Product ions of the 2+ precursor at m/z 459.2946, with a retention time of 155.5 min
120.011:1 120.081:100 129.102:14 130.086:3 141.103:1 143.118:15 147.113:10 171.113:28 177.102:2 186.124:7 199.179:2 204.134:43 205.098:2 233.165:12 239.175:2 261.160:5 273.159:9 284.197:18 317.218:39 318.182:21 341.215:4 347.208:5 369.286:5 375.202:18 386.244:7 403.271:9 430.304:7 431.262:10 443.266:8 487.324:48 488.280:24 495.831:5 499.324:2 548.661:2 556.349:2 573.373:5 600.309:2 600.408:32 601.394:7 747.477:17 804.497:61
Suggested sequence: IGFLGLIGK (0.99)
Mods: none; Chemical formula: C45H76N10O10; Error: +0.1 ppm; Matched intensity: 85%; Bonds covered: 8 of 8; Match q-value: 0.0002; Neutral mass: 916.575 Da; Residues the ladder does not order: none
Fragment ions: immonium F at 120.081 | y1-H2O at 129.102 | y1-NH3 at 130.086 | a2 at 143.118 | y1 at 147.113 | b2 at 171.113 | GF-CO internal at 177.102 | y2-H2O at 186.124 | y2 at 204.134 | GF internal at 205.098 | FL-CO internal at 233.165 | FL internal at 261.160 | LGL internal at 284.197 | y3 at 317.218 | b3 at 318.182 | GFLG internal at 375.202 | a4 at 403.271 | y4 at 430.304 | b4 at 431.262 | y5 at 487.324 | y6 at 600.408 | y7 at 747.477 | y8 at 804.497

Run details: Digestion of the proteins employed trypsin. MS used: Q Exactive.